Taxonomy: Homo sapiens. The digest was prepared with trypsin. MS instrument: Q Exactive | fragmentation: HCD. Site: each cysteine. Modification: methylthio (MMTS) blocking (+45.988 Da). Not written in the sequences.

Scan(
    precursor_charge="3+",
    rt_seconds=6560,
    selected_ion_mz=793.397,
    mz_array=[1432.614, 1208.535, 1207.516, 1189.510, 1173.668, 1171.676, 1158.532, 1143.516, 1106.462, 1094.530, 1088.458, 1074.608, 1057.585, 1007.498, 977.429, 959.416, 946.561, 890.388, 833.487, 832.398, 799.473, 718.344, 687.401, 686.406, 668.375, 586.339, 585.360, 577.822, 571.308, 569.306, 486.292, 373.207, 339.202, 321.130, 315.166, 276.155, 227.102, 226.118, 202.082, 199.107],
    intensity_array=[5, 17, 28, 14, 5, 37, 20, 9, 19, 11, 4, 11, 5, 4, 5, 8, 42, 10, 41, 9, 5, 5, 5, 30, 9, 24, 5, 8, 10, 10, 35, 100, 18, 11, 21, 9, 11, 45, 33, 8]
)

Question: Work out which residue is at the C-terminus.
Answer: Lysine, written K.

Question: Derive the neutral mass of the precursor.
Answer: Applying (m/z − 1.00728) × 3 yields 2377.169 Da.

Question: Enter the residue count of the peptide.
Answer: A total of 21 residues.

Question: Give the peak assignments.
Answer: 276.155 is y2 +EK, 373.207 is y3 +P, 486.292 is y4 +L, 585.360 is y5 +V, 686.406 is y6 +T, 833.487 is y7 +F, 946.561 is y8 +L, 1074.608 is y9 +Q, 1171.676 is y10 +P, 586.339 is y10++, 571.308 is b5, 718.344 is b6 +M(+15.99), 890.388 is b8 +DG, 977.429 is b9 +S, 1106.462 is b10 +E, 1207.516 is b11 +T, 1432.614 is b13 +PQ, 1057.585 is y9-NH3, 577.822 is y10-NH3++, 959.416 is b9-H2O, 1088.458 is b10-H2O, 1143.516 is b11-CH4SO, 1189.510 is b11-H2O, 199.107 is int TP, 226.118 is int PQ, 227.102 is int PE, 339.202 is int PQL

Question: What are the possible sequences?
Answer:
#1 KIEEAM(+15.99)DGSETPQLFTVLPEK (confidence 99%)